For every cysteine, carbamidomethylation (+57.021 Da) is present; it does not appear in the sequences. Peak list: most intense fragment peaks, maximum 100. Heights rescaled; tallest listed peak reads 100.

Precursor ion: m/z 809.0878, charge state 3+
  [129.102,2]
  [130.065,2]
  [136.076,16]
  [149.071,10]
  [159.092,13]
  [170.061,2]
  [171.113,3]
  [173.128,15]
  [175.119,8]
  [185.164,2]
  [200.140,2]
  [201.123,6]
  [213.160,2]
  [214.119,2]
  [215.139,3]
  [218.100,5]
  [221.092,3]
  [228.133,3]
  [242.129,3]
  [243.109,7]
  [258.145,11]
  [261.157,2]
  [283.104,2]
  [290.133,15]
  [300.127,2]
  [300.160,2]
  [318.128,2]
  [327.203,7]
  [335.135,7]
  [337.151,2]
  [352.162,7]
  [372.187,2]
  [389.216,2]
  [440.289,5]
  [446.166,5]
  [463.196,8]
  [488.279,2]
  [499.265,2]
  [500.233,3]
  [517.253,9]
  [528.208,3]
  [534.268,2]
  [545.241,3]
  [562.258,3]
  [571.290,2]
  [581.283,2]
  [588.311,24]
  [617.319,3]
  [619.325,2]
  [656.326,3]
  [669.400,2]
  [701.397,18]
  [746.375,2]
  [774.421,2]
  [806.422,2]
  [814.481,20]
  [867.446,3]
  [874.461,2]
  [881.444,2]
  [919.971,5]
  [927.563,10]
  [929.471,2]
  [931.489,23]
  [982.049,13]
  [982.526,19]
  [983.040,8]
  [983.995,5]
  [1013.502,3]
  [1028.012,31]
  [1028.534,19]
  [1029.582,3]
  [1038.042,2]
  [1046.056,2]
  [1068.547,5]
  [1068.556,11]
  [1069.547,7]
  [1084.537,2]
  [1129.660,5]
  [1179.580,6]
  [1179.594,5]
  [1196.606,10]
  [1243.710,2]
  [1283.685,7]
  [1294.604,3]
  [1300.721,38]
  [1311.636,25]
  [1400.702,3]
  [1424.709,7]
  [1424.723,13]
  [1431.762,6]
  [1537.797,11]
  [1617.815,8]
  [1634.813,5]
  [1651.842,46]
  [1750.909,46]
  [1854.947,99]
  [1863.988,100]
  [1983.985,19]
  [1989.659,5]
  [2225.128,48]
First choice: YGNQVLVNLIDQHGKEEALER
Confidence: very strong
Lower-ranked matches: none close
PTMs: none | Intensity explained: 40% | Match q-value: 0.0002 | Neutral mass: 2424.242 Da
Fragment ions: 175.119 = y1, 488.279 = y4, 617.319 = y5, 746.375 = y6, 874.461 = y7, 931.489 = y8, 1068.547 = y9, 1196.606 = y10, 1311.636 = y11, 656.326 = y11++, 1424.709 = y12, 1537.797 = y13, 1651.842 = y14, 1750.909 = y15, 1863.988 = y16, 982.049 = y17++, 1046.056 = y18++, 221.092 = b2, 335.135 = b3, 463.196 = b4, 562.258 = b5, 774.421 = b7, 300.160 = y5-H2O++, 1179.580 = y10-NH3, 1294.604 = y11-NH3, 1634.813 = y14-NH3, 867.446 = y15-NH3++, 446.166 = b4-NH3, 545.241 = b5-NH3, 534.268 = a5, 327.203 = internal-LVN, 440.289 = internal-QVLV, 136.076 = immonium Y, 1069.547 = y9 isotope

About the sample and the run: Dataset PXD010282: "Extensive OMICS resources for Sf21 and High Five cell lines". Organisms in this study: Spodoptera frugiperda and Trichoplusia ni. The sample: strain: High Five; material: cells; extract: tryptic peptides, high pH reversed-phase prefractionated; method: MaxQuant Andromeda peak list, HCD FTMS. The proteins underwent trypsin digestion. Peaks come from MaxQuant's processed lists, in which most multiply charged fragments are given as 1+.